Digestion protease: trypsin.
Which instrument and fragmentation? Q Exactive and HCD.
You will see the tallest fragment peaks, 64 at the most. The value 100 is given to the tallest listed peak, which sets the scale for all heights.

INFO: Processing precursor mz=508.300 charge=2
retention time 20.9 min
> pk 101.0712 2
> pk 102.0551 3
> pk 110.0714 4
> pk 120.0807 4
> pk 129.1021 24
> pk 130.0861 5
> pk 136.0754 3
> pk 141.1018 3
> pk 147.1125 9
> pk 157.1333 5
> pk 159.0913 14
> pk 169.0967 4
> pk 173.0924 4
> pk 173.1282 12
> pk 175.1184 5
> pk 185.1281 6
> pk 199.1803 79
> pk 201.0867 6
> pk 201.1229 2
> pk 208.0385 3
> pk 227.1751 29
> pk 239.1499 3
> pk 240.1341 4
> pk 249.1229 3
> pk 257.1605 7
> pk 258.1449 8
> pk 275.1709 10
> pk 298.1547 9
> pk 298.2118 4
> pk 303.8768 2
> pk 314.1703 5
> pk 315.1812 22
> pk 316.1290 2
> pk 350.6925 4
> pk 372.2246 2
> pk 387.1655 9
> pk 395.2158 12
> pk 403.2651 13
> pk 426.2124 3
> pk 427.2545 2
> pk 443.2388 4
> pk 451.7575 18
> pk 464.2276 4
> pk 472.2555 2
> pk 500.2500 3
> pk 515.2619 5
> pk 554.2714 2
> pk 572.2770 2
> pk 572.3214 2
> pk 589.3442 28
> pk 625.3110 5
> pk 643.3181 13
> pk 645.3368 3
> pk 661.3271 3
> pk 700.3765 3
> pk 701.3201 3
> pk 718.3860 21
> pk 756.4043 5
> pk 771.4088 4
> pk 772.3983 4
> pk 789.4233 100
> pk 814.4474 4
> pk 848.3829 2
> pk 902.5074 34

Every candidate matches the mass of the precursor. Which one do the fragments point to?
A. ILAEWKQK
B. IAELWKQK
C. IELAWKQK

A; ILAEWKQK. Count the b and y ions that match: 12 for A, 9 for B and 7 for C.

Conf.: confident, 99%
Assignments: immonium Q 101.0712 | immonium E 102.0551 | y1-H2O 129.1021 | y1-NH3 130.0861 | y1 147.1125 | int LA-CO 157.1333 | immonium W 159.0913 | int AE-CO 173.0924 | int LA 185.1281 | a2 199.1803 | int AE 201.0867 | b2 227.1751 | y2-H2O 257.1605 | y2-NH3 258.1449 | y2 275.1709 | b3 298.2118 | int LAE 314.1703 | int WK 315.1812 | int EW 316.1290 | y5-H2O^2+ 350.6925 | int AEW 387.1655 | y6^2+ 395.2158 | y3 403.2651 | b4 427.2545 | int WKQ 443.2388 | y7^2+ 451.7575 | int LAEW 500.2500 | int AEWK 515.2619 | int EWKQ 572.2770 | y4-NH3 572.3214 | y4 589.3442 | y5-H2O 700.3765 | y5 718.3860 | y6-H2O 771.4088 | y6-NH3 772.3983 | y6 789.4233 | y7 902.5074